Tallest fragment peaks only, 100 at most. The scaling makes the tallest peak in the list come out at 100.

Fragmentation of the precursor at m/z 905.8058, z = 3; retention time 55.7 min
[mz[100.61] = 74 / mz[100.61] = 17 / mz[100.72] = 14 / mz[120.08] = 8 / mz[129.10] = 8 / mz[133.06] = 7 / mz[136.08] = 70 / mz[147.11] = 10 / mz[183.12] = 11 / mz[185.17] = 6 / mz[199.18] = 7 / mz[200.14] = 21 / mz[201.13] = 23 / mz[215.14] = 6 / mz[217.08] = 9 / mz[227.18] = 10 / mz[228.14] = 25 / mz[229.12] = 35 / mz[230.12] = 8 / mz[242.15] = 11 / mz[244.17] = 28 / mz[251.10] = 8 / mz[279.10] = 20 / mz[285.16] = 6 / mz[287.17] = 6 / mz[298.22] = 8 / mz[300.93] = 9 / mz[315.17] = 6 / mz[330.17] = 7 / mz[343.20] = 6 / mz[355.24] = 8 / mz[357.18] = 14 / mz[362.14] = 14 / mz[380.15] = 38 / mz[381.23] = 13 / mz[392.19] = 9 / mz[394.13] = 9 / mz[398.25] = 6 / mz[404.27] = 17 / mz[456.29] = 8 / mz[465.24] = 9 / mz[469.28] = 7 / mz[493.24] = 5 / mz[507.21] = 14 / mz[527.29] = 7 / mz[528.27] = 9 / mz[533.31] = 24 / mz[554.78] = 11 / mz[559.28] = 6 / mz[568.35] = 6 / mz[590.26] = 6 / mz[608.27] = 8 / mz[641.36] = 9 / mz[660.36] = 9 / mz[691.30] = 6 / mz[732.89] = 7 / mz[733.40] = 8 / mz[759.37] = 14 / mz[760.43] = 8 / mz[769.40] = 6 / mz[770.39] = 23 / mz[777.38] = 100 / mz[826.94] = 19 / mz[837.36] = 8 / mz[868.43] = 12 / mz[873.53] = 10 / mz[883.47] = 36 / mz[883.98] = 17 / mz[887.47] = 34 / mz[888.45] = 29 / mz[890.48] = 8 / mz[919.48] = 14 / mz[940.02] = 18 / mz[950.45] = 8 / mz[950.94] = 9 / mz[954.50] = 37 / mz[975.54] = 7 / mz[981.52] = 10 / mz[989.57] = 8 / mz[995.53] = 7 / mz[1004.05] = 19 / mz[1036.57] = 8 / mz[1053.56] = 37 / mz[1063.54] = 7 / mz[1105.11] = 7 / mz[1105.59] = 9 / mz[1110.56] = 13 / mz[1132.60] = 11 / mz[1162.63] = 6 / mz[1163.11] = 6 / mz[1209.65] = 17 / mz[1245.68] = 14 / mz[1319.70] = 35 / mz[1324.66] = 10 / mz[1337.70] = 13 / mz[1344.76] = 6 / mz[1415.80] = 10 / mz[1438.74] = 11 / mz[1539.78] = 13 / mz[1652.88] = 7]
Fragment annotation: 129.10 (y1-H2O); 136.08 (immonium Y); 147.11 (y1); 201.13 (a2); 229.12 (b2); 230.12 (int(TGA)); 242.15 (int(GAL)); 244.17 (y2); 285.16 (int(VAN)); 298.22 (int(ALL)); 343.20 (int(TGAL)); 355.24 (int(GALL)); 381.23 (y3); 392.19 (b3); 394.13 (int(DYD)); 507.21 (b4); 527.29 (y9++); 528.27 (y4); 590.26 (b5-H2O); 608.27 (b5); 641.36 (y5); 691.30 (b6-H2O); 769.40 (y6); 770.39 (y14++); 826.94 (y15++); 837.36 (b8); 883.47 (y16++); 940.02 (y17++); 950.45 (b9); 954.50 (y8); 975.54 (y18++); 989.57 (y9-CH4SO); 995.53 (y19-NH3++); 1004.05 (y19++); 1053.56 (y9); 1063.54 (b10); 1105.11 (y21++); 1162.63 (y22++); 1209.65 (y11); 1438.74 (y13); 1539.78 (y14); 1652.88 (y15)
Peptide call: LDYDTTGALLLTNDGVVANQLM[+15.9949]HPK (confidence 0.99)
Modifications: oxidation on M22
Chemical formula: C118H191N31O40S
Theoretical neutral mass: 2714.3585 Da
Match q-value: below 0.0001
Another precursor seems to contribute: YTDLPDAYISVNEALK (2+), giving 380.15 (b3); 493.24 (b4); 760.43 (y7); 1319.70 (y12)

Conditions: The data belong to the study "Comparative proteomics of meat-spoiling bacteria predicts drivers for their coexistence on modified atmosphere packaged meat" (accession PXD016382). Sample conditions: material: bacterial cells; medium: meat simulation medium; time: exponential growth phase. The proteins underwent trypsin digestion. MS2 spectra: HCD, acquired on Q Exactive HF-X.